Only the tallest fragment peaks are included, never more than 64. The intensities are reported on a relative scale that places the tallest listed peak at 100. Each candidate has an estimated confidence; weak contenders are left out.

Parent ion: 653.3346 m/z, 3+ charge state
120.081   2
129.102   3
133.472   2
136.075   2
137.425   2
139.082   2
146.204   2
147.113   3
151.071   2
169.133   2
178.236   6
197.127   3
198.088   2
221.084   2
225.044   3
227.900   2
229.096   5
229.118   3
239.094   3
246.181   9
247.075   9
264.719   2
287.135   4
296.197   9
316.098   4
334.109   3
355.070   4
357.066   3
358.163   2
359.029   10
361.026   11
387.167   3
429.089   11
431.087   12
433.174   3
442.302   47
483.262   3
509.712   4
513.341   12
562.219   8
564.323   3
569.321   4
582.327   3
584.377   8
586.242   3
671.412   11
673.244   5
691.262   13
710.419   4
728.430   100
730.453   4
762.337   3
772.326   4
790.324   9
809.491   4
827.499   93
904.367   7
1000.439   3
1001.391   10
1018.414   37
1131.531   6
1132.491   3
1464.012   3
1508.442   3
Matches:
* MDSVEEVNNIVGSAAPVVK: firm
PTMs: none
Elemental formula: C83H140N22O30S
Precursor error: -0.3 ppm
Backbone bonds with an ion: 16 of 18
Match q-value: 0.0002
Source protein: Uncharacterized protein LOC113503390 (LOC113503390, A0A7E5WL96)
Position in protein: 790-808
Species: Trichoplusia ni
Neutral mass: 1956.982 Da
Ion assignments: y1 (147.113); y2 (246.181); y4 (442.302); y5 (513.341); y6 (584.377); y7 (671.412); y8 (728.430); y9 (827.499); b2 (247.075); b3 (334.109); b4 (433.174); b5 (562.219); b6 (691.262); b7 (790.324); b8 (904.367); b9 (1018.414); y1-H2O (129.102); y8-H2O (710.419); y9-H2O (809.491); b3-H2O (316.098); b6-H2O (673.244); b7-H2O (772.326); b9-NH3 (1001.391); a7 (762.337); PV-CO internal (169.133); PV internal (197.127); VE internal (229.118); GSAA internal (287.135); PVV internal (296.197); VEE internal (358.163)

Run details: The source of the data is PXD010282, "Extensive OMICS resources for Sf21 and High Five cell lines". Species in the dataset: Spodoptera frugiperda and Trichoplusia ni. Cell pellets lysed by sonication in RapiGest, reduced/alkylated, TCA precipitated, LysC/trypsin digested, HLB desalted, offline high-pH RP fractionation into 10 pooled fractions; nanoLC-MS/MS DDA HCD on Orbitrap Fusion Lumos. Sample conditions: strain: High Five; material: cells; extract: tryptic peptides, high pH reversed-phase prefractionated; method: MaxQuant Andromeda peak list, HCD FTMS. Proteolytic enzyme: trypsin. Where isotope peaks gave a fragment's charge, it was converted to its singly charged m/z.